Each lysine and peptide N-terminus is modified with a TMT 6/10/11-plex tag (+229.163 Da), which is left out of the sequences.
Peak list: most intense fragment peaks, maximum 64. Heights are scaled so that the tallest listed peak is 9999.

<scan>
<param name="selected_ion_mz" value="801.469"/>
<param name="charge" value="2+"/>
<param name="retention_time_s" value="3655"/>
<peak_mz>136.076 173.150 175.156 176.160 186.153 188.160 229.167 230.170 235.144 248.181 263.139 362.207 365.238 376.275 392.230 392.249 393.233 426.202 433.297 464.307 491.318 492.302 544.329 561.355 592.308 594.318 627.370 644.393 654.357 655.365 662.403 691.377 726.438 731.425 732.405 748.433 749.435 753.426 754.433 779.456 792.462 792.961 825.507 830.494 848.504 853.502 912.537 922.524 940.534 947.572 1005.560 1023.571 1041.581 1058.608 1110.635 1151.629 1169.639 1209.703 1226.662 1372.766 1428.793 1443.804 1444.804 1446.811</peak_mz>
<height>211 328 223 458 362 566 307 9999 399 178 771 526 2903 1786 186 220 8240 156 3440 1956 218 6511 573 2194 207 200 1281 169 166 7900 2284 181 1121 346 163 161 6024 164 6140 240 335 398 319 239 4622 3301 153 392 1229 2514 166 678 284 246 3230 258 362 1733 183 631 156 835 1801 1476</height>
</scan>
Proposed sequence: YVYVVSTQGK (very strong)
Modifications: only the fixed ones
Elemental formula: C69[13C]8H122N14[15N]2O20
Calculated monoisotopic mass: 1600.9230 Da
Matched intensity: 90%
Cleavages seen: 9 of 9
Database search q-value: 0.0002
Residues whose order the peaks leave open: none
Fragment matches:
| m/z | ion |
|---|---|
| 230.170 | whole tag |
| 393.233 | b1 |
| 655.365 | b3 |
| 492.302 | b2 |
| 754.433 | b4 |
| 749.435 | y5 |
| 848.504 | y6 |
| 433.297 | y2 |
| 853.502 | b5 |
| 1110.635 | y8 |
| 365.238 | a1 |
| 947.572 | y7 |
| 662.403 | y4 |
| 561.355 | y3 |
| 464.307 | a2 |
| 376.275 | y1 |
| 1209.703 | y9 |
| 627.370 | a3 |
| 940.534 | b6 |
| 726.438 | a4 |
| 263.139 | internal-VY |
| 1023.571 | b7-H2O |
| 544.329 | y3-NH3 |
| 362.207 | internal-VYV |
| 235.144 | internal-VY-CO |
| 792.961 | prec-NH3^2 |
| 922.524 | b6-H2O |
| 1169.639 | b8 |
| 731.425 | y5-H2O |
| 792.462 | prec-H2O^2 |
| 825.507 | a5 |
| 1041.581 | b7 |
| 1151.629 | b8-H2O |
| 830.494 | y6-H2O |
| 136.076 | immonium Y |
| 1226.662 | b9 |
| 644.393 | y4-H2O |
| 732.405 | y5-NH3 |
| 912.537 | a6 |

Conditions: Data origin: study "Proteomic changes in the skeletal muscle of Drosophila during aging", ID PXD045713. Biological source: Drosophila melanogaster. The sample: run type: fraction series; strain: w1118; material: thorax (skeletal muscle), male; mixed conditions: age 1 week and 8 weeks; fraction: 9. Proteins were digested with trypsin. How were the spectra acquired? On Orbitrap Fusion, using HCD.